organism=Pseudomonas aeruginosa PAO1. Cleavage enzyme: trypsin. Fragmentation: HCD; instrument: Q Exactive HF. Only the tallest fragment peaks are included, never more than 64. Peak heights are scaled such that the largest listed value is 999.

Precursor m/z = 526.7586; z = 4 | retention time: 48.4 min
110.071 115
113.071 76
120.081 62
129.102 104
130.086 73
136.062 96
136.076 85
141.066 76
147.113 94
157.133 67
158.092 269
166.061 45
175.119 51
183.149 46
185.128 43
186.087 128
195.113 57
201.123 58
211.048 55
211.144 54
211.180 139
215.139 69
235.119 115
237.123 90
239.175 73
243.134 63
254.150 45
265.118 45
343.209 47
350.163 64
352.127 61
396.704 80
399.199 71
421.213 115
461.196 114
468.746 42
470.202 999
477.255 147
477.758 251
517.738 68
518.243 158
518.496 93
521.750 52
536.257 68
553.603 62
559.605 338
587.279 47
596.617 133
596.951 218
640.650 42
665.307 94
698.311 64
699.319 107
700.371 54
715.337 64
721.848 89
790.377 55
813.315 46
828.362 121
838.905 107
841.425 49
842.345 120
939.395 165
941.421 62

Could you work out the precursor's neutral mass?
Subtract 1.00728 from the m/z and multiply the result by 4: 2103.005 Da.

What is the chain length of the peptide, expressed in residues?
It contains 18 residues.

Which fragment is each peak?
{"147.11": "y1", "399.20": "y3", "536.26": "y4", "699.32": "y5", "350.16": "y5²⁺", "828.36": "y6", "521.75": "y8²⁺", "665.31": "y11²⁺", "721.85": "y12²⁺", "790.38": "y13²⁺", "838.91": "y14²⁺", "559.61": "y14³⁺", "186.09": "b2", "129.10": "y1-H2O", "130.09": "y1-NH3", "518.24": "y4-H2O", "158.09": "a2", "110.07": "immonium H", "136.08": "immonium Y"}

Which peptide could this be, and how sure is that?
NALEPHISAETLEYHHDK (confidence 99%)

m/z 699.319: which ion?
The m/z 699.319 peak is y5, meaning the last 5 residues (YHHDK), charge 1+.

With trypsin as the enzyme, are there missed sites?
Count: 0.

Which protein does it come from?
Superoxide dismutase [Fe] (sodB, P53641), residues 13 to 30.